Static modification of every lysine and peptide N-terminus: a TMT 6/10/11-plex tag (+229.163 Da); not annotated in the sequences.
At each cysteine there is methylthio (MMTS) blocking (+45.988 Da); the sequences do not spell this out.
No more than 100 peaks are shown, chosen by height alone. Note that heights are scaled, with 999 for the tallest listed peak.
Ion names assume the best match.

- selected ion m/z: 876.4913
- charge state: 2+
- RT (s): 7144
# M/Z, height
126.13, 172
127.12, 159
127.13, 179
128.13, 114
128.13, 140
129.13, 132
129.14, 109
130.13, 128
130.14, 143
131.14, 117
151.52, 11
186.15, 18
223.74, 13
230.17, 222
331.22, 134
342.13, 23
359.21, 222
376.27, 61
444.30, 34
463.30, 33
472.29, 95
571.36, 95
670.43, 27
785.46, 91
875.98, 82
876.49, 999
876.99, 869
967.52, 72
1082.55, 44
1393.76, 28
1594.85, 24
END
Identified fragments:
m/z 876.49: parent++
m/z 876.99: parent++ iso1
m/z 359.21: b1
m/z 230.17: tag ion
m/z 127.13: reporter ion
m/z 126.13: reporter ion
m/z 127.12: reporter ion
m/z 130.14: reporter ion
m/z 128.13: reporter ion
m/z 331.22: a1
m/z 129.13: reporter ion
m/z 130.13: reporter ion
m/z 131.14: reporter ion
m/z 128.13: reporter ion
m/z 129.14: reporter ion
m/z 571.36: b3
m/z 472.29: b2
m/z 785.46: b5
m/z 967.52: y8
m/z 376.27: y1
m/z 1082.55: y9
m/z 444.30: a2
m/z 463.30: y2
m/z 1393.76: y12
m/z 670.43: b4
Plausible peptides:
#1 ELVVDSSSSGVSK 99%
PTMs: only the fixed ones; Chemical formula: C69[13C]8H132N16[15N]2O27; Mass error: -2.2 ppm; Cleavages seen: 7 of 12; Organism: Rattus norvegicus; Neutral mass: 1750.968 Da

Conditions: The study's record names Mus musculus and Rattus norvegicus. The protease used was trypsin. Acquired on Q Exactive HF.